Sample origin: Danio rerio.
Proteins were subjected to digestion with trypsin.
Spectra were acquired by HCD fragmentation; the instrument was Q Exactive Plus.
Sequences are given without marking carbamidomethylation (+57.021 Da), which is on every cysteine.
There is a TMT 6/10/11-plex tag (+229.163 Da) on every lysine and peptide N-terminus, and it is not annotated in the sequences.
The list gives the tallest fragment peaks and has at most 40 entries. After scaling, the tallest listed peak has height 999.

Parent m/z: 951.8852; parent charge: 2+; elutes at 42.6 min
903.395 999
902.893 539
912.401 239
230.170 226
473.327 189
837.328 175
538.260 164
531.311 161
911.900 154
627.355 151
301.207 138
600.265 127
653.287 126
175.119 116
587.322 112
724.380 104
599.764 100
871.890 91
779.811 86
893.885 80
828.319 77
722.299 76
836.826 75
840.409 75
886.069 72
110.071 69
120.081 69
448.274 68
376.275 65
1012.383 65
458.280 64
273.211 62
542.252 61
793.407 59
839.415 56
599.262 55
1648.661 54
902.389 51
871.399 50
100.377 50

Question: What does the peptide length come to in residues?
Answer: Its length is 13 residues.

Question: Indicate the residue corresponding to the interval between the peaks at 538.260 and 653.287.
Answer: A residue mass of 115.027, that of aspartate (D), matches the observed gap of 115.027.

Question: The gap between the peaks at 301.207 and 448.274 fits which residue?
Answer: Difference 147.067, in line with phenylalanine (F) (residue mass 147.068).

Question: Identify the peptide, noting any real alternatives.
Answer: AFT(ph)FDDEDDEFSR
Confidence: near certain

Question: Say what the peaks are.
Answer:
175.119	y1
538.260	y4
653.287	y5
1012.383	y8
301.207	b1
448.274	b2
531.311	b3-H3PO4
793.407	b5-H3PO4
273.211	a1
902.893	precursor-H3PO4 2+
120.081	Imm-F
230.170	whole tag
903.395	precursor-H3PO4 2+ 13C

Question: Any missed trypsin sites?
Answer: No site was missed.